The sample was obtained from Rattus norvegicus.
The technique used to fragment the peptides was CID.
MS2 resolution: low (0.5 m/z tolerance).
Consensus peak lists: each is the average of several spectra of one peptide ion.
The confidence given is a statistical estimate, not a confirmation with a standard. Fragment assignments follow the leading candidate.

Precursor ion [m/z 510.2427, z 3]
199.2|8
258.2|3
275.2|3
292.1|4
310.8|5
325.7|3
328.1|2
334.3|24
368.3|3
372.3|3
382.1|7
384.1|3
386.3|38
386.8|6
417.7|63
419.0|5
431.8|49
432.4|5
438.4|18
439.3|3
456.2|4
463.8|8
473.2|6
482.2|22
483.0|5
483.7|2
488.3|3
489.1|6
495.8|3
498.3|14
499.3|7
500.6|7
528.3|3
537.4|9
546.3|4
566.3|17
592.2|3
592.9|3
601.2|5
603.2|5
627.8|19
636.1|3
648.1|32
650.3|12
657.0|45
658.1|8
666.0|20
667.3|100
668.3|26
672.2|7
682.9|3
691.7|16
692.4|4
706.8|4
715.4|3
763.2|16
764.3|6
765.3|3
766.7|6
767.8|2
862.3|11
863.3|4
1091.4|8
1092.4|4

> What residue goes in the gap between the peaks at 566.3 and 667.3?
The observed gap, 101.0, agrees with the residue mass of threonine (T), 101.0.

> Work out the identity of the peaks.
* 275.2 = y2 +QK
* 566.3 = y4 +QY
* 667.3 = y5 +T
* 334.3 = y5^2
* 463.8 = y7^2 +C[Carbamidomethyl]V
* 601.2 = y9^2 +QM[Oxidation]
* 666.0 = y10^2 +E
* 715.4 = y11^2 +V
* 199.2 = b2 +VV
* 328.1 = b3 +E
* 456.2 = b4 +Q
* 603.2 = b5 +M[Oxidation]
* 763.2 = b6 +C[Carbamidomethyl]
* 382.1 = b6^2
* 862.3 = b7 +V
* 431.8 = b7^2
* 482.2 = b8^2 +T
* 1091.4 = b9 +Q
* 546.3 = b9^2
* 627.8 = b10^2 +Y
* 691.7 = b11^2 +Q
* 650.3 = y5-NH3
* 657.0 = y10-H2O^2
* 537.4 = y8^2 or b9-H2O^2
* 668.3 = y5+i
* 764.3 = b6+i
* 863.3 = b7+i
* 1092.4 = b9+i

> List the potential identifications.
#1 VVEQM[Oxidation]C[Carbamidomethyl]VTQYQK | 99%

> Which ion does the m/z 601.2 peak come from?
m/z 601.2 is identified as y9^2, representing the last 9 residues (QMCVTQYQK), charge 2+.

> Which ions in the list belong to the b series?
b2, b3, b4, b5, b6, b7, b8, b9, b10 and b11.

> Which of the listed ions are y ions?
y2, y4, y5, y7, y9, y10 and y11.

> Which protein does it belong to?
Major prion protein (Prnp, P13852), residues 209 to 220.